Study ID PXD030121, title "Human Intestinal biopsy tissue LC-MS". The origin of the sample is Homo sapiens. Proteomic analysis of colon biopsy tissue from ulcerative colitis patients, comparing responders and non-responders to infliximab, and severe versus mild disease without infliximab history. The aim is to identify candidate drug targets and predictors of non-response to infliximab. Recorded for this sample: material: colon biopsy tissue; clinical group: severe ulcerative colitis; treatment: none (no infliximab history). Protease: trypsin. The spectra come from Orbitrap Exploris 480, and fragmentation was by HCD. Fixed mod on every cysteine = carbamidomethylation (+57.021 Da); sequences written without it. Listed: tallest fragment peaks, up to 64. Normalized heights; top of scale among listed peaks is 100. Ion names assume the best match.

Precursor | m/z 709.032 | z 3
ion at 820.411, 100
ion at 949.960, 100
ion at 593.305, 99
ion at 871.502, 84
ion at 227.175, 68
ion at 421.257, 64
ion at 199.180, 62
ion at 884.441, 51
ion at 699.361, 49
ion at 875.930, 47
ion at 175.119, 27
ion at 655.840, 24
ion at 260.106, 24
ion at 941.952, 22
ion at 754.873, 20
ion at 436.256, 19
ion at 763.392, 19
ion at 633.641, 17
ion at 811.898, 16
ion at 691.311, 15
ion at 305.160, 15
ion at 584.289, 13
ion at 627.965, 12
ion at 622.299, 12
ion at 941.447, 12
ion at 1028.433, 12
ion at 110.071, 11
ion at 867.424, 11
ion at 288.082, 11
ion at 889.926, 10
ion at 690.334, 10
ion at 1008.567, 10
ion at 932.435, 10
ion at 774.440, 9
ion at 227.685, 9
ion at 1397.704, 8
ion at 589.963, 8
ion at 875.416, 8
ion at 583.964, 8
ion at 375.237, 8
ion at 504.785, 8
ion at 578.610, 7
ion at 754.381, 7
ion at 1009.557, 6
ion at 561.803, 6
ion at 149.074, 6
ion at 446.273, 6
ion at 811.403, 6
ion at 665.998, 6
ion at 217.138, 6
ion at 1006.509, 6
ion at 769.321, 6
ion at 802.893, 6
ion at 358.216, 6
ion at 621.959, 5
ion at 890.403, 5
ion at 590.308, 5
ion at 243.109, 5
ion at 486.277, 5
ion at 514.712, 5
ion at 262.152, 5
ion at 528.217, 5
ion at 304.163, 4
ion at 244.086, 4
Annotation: y1 (175.119), y2 (262.152), y3 (375.237), y4 (446.273), y8 (774.440), y9 (871.502), y9^2+ (436.256), y10 (1008.567), y10^2+ (504.785), y11^2+ (561.803), y13^2+ (655.840), y14 (1397.704), y14^2+ (699.361), y15^2+ (763.392), y16^2+ (820.411), y17^2+ (884.441), y17^3+ (589.963), y18^2+ (949.960), y18^3+ (633.641), y19^2+ (1006.509), b2 (227.175), b3 (358.216), b4 (486.277), b17^2+ (875.930), y15-18^2+ (754.381), y15-17^2+ (754.873), y16-18^2+ (811.403), y16-17^2+ (811.898), y18-17^2+ (941.447), b17-17^2+ (867.424), a2 (199.180), internal QN (243.109), internal MQ (260.106), Imm-H (110.071), y18-17^2+ isotope (941.952)
Candidate: LLMQNQSSTNHPGASIALSR
Conf.: very high, 99%
PTMs: none; Calculated monoisotopic mass: 2124.0746 Da; Backbone bonds with an ion: 15 of 19; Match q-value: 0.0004; Organism: Homo sapiens; Stretches of unproven order: S8-T9, G13-I16